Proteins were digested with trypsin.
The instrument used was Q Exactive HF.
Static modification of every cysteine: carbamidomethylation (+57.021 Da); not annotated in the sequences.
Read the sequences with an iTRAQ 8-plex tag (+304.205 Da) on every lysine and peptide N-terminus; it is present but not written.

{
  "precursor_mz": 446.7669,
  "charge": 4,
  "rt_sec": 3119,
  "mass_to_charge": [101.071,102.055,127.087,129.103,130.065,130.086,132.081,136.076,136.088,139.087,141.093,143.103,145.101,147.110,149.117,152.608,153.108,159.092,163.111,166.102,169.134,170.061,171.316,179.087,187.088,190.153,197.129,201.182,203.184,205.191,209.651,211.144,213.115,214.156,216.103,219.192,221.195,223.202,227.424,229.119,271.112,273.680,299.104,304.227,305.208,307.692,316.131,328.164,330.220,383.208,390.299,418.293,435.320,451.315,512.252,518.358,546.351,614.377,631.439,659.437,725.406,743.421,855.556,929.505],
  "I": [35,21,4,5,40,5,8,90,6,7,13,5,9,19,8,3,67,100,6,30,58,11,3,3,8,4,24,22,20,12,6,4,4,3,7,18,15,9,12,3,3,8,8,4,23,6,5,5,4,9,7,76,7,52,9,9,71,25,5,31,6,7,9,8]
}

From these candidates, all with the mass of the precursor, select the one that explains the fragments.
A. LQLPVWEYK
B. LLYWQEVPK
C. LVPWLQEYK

Candidate A. A count of matched b and y ions gives 9 for A, 2 for B and 5 for C.

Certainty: almost certain
Peak labels: 101.07 imm(Q); 102.06 imm(E); 136.08 imm(Y); 159.09 imm(W); 169.13 internal PV-CO; 197.13 internal PV; 211.14 internal LP; 305.21 tag ion; 307.69 y(2)++; 383.21 internal PVW; 390.30 a(1)+; 418.29 b(1)+; 451.32 y(1)+; 518.36 a(2)+; 546.35 b(2)+; 614.38 y(2)+; 631.44 a(3)+; 659.44 b(3)+; 725.41 y(3)-H2O+; 743.42 y(3)+; 855.56 b(5)+; 929.51 y(4)+